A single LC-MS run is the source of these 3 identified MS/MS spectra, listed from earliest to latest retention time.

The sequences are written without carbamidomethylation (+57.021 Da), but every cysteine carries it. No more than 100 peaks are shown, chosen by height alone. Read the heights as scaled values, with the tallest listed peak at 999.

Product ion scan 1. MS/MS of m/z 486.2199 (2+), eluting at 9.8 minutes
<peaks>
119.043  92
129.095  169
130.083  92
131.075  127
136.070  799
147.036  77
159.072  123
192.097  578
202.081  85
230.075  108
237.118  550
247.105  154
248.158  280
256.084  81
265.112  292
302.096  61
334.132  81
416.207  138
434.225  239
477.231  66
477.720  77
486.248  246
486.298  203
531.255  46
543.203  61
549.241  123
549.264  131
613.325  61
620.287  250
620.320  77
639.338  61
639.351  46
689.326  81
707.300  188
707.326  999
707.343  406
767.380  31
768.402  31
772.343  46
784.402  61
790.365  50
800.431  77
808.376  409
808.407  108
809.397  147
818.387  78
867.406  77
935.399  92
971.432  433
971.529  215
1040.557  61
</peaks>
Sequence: YTSADGETK (0.99)
Mass error: +0.9 ppm; Explained intensity: 34%; Observed mass: 970.425 Da
Peak labels: 247.105 [b2-18]; 248.158 [y2]; 302.096 [DGE internal]; 416.207 [y4-18]; 434.225 [y4]; 549.241 [y5]; 620.287 [y6]; 707.326 [y7]; 790.365 [y8-18]; 808.376 [y8]; 971.432 [prec]

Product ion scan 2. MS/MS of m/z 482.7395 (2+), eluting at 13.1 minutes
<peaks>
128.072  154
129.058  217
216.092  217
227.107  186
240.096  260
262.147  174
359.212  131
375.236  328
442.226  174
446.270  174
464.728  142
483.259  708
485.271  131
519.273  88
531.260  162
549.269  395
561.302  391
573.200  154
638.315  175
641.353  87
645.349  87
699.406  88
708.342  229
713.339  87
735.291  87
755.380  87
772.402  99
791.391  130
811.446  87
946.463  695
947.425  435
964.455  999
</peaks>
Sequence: QQM[Oxidation]DALSR (0.99)
Mass error: +20.8 ppm; Explained intensity: 37%; Observed mass: 963.464 Da
Peak labels: 240.096 [b2-17]; 262.147 [y2]; 375.236 [y3]; 446.270 [y4]; 561.302 [y5]; 573.200 [b5-17]; 708.342 [y6]; 772.402 [y7-64]; 964.455 [prec]

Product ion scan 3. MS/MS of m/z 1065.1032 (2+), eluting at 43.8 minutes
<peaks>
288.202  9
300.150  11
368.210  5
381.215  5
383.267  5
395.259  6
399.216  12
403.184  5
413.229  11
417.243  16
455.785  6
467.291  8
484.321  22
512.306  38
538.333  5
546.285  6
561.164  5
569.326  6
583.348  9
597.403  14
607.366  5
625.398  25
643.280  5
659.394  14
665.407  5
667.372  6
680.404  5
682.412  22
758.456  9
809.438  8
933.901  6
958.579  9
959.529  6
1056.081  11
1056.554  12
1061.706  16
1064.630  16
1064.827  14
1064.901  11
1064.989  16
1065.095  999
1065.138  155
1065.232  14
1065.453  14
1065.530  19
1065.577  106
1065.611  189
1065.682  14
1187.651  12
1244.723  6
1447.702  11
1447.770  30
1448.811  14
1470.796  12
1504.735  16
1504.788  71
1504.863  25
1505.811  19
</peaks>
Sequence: LGELVLGPYDNTVVLEELR (0.90)
Mass error: +23.6 ppm; Explained intensity: 13%; Observed mass: 2128.192 Da
Peak labels: 288.202 [y2]; 300.150 [b3]; 383.267 [LVLG internal]; 417.243 [y3]; 512.306 [b5]; 546.285 [y4]; 625.398 [b6]; 682.412 [b7]; 809.438 [y14(2+)]; 1056.081 [prec-18(2+)]; 1056.554 [prec-17(2+)]; 1447.770 [y12]; 1470.796 [b14]; 1504.788 [y13]

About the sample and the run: Organism(s): Mus musculus. Proteolysis was carried out with trypsin. Data were collected on TripleTOF 5600.